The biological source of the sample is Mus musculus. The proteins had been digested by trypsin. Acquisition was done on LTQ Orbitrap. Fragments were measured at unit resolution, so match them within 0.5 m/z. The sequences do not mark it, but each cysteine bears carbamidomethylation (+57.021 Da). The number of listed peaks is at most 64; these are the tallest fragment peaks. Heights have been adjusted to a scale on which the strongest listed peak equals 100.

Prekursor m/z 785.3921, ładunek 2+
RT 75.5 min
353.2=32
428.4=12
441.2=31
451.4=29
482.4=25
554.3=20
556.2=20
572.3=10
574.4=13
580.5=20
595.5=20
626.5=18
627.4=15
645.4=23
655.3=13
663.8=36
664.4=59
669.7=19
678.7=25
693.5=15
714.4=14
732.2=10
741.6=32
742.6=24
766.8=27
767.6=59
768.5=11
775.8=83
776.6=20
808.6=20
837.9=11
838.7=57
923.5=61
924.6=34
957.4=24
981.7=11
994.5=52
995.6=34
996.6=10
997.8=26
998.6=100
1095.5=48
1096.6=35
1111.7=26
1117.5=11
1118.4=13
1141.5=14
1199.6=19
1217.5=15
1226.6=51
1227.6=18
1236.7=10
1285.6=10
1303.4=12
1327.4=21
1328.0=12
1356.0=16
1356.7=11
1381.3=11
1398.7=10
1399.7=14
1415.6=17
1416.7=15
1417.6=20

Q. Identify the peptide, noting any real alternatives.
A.
1. EITDLCNELESLK[Label:13C(6)], probability 99%

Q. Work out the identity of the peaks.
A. 353.2 y3 +SLK[Label:13C(6)] | 482.4 y4 +E | 595.5 y5 +L | 838.7 y7 +NE | 998.6 y8 +C | 1111.7 y9 +L | 1226.6 y10 +D | 664.4 y11++ +T | 572.3 b5 | 732.2 b6 +C | 1217.5 b10 | 1417.6 b12 +SL | 441.2 b4-H2O | 554.3 b5-H2O | 714.4 b6-H2O | 957.4 b8-H2O | 1199.6 b10-H2O | 1399.7 b12-H2O | 1227.6 y10 13C

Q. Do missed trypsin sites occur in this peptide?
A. No missed sites.

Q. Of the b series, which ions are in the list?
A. b5, b6, b10 and b12.